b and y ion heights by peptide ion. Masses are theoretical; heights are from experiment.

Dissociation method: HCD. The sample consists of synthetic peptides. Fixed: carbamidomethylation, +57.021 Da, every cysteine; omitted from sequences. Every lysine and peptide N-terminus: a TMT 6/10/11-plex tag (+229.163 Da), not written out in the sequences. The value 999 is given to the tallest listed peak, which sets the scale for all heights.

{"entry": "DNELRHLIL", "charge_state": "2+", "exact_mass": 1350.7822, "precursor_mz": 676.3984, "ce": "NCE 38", "ms2": [[245.186, 56, "y(2)"], [345.197, 422, "b(1)"], [429.238, 535, "b(5)²⁺"], [459.240, 169, "b(2)"], [495.329, 155, "y(4)"], [497.767, 563, "b(6)²⁺"], [554.309, 999, "b(7)²⁺"], [588.283, 689, "b(3)"], [610.851, 732, "b(8)²⁺"], [651.430, 141, "y(5)"], [701.367, 225, "b(4)"], [764.514, 464, "y(6)"], [857.468, 169, "b(5)"], [893.557, 42, "y(7)"], [1007.600, 436, "y(8)"]]}

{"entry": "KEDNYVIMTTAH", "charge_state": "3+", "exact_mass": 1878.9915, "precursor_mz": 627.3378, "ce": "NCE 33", "ms2": [[156.077, 999, "y(1)"], [227.114, 180, "y(2)"], [294.218, 10, "b(1)²⁺"], [328.162, 60, "y(3)"], [358.739, 20, "b(2)²⁺"], [416.252, 260, "b(3)²⁺"], [429.209, 30, "y(4)"], [473.274, 120, "b(4)²⁺"], [554.806, 440, "b(5)²⁺"], [560.250, 20, "y(5)"], [587.428, 10, "b(1)"], [604.340, 829, "b(6)²⁺"], [660.882, 719, "b(7)²⁺"], [673.334, 20, "y(6)"], [726.402, 200, "b(8)²⁺"], [776.926, 60, "b(9)²⁺"], [827.450, 10, "b(10)²⁺"], [831.498, 20, "b(3)"], [945.541, 10, "b(4)"], [1108.604, 20, "b(5)"], [1207.672, 40, "b(6)"], [1320.756, 20, "b(7)"]]}

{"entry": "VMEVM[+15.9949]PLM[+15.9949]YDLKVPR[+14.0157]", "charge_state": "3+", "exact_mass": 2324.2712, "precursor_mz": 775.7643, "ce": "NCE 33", "ms2": [[189.135, 90, "y(1)"], [286.187, 170, "y(2)"], [329.239, 310, "b(1)"], [371.760, 60, "y(4)²⁺"], [385.256, 60, "y(3)"], [428.303, 999, "y(5)²⁺"], [460.279, 80, "b(2)"], [485.816, 50, "y(6)²⁺"], [567.348, 90, "y(7)²⁺"], [589.322, 210, "b(3)"], [640.865, 50, "y(8)²⁺"], [688.390, 270, "b(4)"], [742.514, 60, "y(4)"], [745.934, 290, "y(10)²⁺"], [819.451, 30, "y(11)²⁺"], [835.426, 350, "b(5)"], [855.598, 70, "y(5)"], [868.986, 20, "y(12)²⁺"], [933.507, 20, "y(13)²⁺"], [970.625, 60, "y(6)"], [971.019, 60, "b(12)²⁺"], [999.027, 70, "y(14)²⁺"], [1045.562, 60, "b(7)"], [1133.688, 90, "y(7)"], [1280.723, 30, "y(8)"], [1470.688, 20, "b(10)"]]}

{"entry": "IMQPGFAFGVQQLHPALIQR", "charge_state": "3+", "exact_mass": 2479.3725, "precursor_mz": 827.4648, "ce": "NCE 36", "ms2": [[175.119, 70, "y(1)"], [303.178, 30, "y(2)"], [343.254, 90, "b(1)"], [349.221, 20, "y(6)²⁺"], [416.262, 40, "y(3)"], [417.751, 40, "y(7)²⁺"], [474.295, 130, "b(2)"], [529.346, 40, "y(4)"], [600.383, 60, "y(5)"], [602.353, 509, "b(3)"], [680.396, 70, "y(12)²⁺"], [697.436, 999, "y(6)"], [753.931, 10, "y(13)²⁺"], [756.428, 330, "b(5)"], [834.494, 410, "y(7)"], [892.479, 20, "b(14)²⁺"], [903.496, 230, "b(6)"], [940.021, 20, "y(17)²⁺"], [947.578, 220, "y(8)"], [974.533, 370, "b(7)"], [976.524, 30, "b(16)²⁺"], [1075.637, 190, "y(9)"], [1121.602, 120, "b(8)"], [1178.623, 260, "b(9)"], [1203.696, 180, "y(10)"], [1277.691, 160, "b(10)"], [1302.764, 40, "y(11)"], [1359.786, 110, "y(12)"], [1405.750, 60, "b(11)"], [1506.854, 50, "y(13)"], [1533.809, 40, "b(12)"], [1577.891, 20, "y(14)"], [1646.893, 20, "b(13)"], [1879.034, 20, "y(17)"]]}

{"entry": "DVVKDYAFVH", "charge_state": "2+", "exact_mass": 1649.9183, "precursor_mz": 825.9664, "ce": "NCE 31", "ms2": [[156.077, 639, "y(1)"], [255.145, 150, "y(2)"], [345.197, 90, "b(1)"], [402.214, 60, "y(3)"], [444.266, 60, "b(2)"], [473.251, 20, "y(4)"], [508.313, 290, "b(5)²⁺"], [543.334, 50, "b(3)"], [589.845, 110, "b(6)²⁺"], [625.363, 460, "b(7)²⁺"], [636.314, 70, "y(5)"], [653.871, 20, "y(9)²⁺"], [698.897, 999, "b(8)²⁺"], [748.432, 689, "b(9)²⁺"], [751.341, 10, "y(6)"], [900.592, 30, "b(4)"], [1015.619, 130, "b(5)"], [1108.599, 20, "y(7)"], [1178.682, 40, "b(6)"], [1207.667, 10, "y(8)"], [1249.719, 80, "b(7)"], [1306.736, 20, "y(9)"], [1396.788, 110, "b(8)"], [1495.856, 110, "b(9)"]]}

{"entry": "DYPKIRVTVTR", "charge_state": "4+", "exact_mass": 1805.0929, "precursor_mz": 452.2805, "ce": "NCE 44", "ms2": [[175.119, 879, "y(1)"], [276.167, 160, "y(2)"], [282.184, 40, "y(7)³⁺"], [345.197, 999, "b(1)"], [366.230, 30, "y(6)²⁺"], [375.235, 160, "y(3)"], [411.257, 100, "b(6)³⁺"], [422.772, 50, "y(7)²⁺"], [433.621, 70, "y(9)³⁺"], [476.283, 380, "y(4)"], [477.962, 40, "b(8)³⁺"], [481.789, 799, "b(4)²⁺"], [487.975, 260, "y(10)³⁺"], [508.260, 609, "b(2)"], [538.331, 120, "b(5)²⁺"], [544.668, 60, "b(10)³⁺"], [575.351, 280, "y(5)"], [605.313, 30, "b(3)"], [616.382, 20, "b(6)²⁺"], [649.927, 10, "y(9)²⁺"], [716.440, 20, "b(8)²⁺"], [731.452, 20, "y(6)"]]}

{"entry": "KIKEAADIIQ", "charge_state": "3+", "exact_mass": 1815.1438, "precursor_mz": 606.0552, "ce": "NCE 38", "ms2": [[147.076, 390, "y(1)"], [260.160, 102, "y(2)"], [593.910, 34, "b(4)²⁺"], [629.429, 34, "b(5)²⁺"], [664.947, 34, "b(6)²⁺"], [722.461, 999, "b(7)²⁺"], [779.003, 152, "b(8)²⁺"], [835.545, 17, "b(9)²⁺"]]}

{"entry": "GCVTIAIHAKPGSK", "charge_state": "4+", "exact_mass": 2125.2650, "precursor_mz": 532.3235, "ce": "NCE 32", "ms2": [[309.195, 40, "y(4)²⁺"], [376.276, 20, "y(1)"], [394.917, 370, "y(7)³⁺"], [432.612, 70, "y(8)³⁺"], [447.222, 50, "b(2)"], [456.291, 50, "y(9)³⁺"], [463.308, 10, "y(2)"], [487.824, 440, "y(5)²⁺"], [493.985, 20, "y(10)³⁺"], [503.971, 509, "b(10)³⁺"], [520.329, 40, "y(3)"], [523.342, 849, "y(6)²⁺"], [541.305, 200, "b(8)²⁺"], [546.291, 90, "b(3)"], [555.329, 10, "b(12)³⁺"], [576.823, 140, "b(9)²⁺"], [591.872, 999, "y(7)²⁺"], [617.382, 679, "y(4)"], [647.338, 290, "b(4)"], [648.414, 280, "y(8)²⁺"], [683.932, 320, "y(9)²⁺"], [740.474, 90, "y(10)²⁺"], [755.452, 30, "b(10)²⁺"], [760.422, 200, "b(5)"], [790.998, 30, "y(11)²⁺"], [831.460, 480, "b(6)"], [944.544, 290, "b(7)"]]}

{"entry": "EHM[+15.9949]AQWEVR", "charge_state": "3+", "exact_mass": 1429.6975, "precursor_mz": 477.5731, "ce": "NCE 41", "ms2": [[175.119, 350, "y(1)"], [248.639, 519, "b(2)²⁺"], [274.187, 509, "y(2)"], [322.157, 290, "b(3)²⁺"], [357.676, 50, "b(4)²⁺"], [359.213, 729, "b(1)"], [403.230, 170, "y(3)"], [421.705, 20, "b(5)²⁺"], [496.272, 999, "b(2)"], [589.309, 340, "y(4)"], [643.307, 40, "b(3)"], [714.344, 30, "b(4)"], [717.368, 150, "y(5)"], [788.405, 170, "y(6)"]]}

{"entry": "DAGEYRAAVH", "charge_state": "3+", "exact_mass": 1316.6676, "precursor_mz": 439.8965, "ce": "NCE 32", "ms2": [[156.077, 999, "y(1)"], [255.145, 55, "y(2)"], [345.197, 83, "b(1)"], [358.696, 361, "y(6)²⁺"], [397.219, 28, "y(4)"], [416.234, 28, "b(2)"], [461.235, 83, "b(6)²⁺"], [473.256, 83, "b(3)"], [487.246, 28, "y(9)²⁺"], [496.754, 55, "b(7)²⁺"], [532.272, 472, "b(8)²⁺"], [581.806, 611, "b(9)²⁺"], [602.298, 333, "b(4)"]]}